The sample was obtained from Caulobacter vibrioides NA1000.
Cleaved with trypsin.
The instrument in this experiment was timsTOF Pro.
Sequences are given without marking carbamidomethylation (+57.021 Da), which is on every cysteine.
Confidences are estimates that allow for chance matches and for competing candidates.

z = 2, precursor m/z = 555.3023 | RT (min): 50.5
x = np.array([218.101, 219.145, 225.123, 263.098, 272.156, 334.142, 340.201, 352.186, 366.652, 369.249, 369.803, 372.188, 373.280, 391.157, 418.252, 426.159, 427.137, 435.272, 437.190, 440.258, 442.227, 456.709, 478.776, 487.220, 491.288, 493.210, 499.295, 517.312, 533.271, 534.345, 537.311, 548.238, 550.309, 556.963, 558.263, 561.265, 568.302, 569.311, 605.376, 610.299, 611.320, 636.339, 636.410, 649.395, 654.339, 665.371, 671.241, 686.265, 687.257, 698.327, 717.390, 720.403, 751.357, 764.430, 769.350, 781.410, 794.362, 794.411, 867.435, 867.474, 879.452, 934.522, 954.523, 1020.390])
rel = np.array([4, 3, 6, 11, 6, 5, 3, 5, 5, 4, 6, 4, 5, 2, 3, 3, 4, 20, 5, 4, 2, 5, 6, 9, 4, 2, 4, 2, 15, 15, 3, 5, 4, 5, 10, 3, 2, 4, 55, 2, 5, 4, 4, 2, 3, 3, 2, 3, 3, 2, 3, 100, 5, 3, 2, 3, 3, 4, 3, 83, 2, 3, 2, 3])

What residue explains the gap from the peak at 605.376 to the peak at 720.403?
It works out to 115.027, which fits aspartate (D) (residue mass 115.027).

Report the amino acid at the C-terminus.
R (arginine).

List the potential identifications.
{"ELFDAVFLR": "very strong, 99%"}

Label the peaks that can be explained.
225.123 b2-H2O; 334.142 FDA internal; 372.188 b3-H2O; 435.272 y3; 487.220 b4-H2O; 517.312 y4-NH3; 534.345 y4; 558.263 b5-H2O; 605.376 y5; 720.403 y6; 867.474 y7

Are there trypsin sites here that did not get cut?
Zero.

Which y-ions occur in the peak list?
y3, y4, y5, y6 and y7.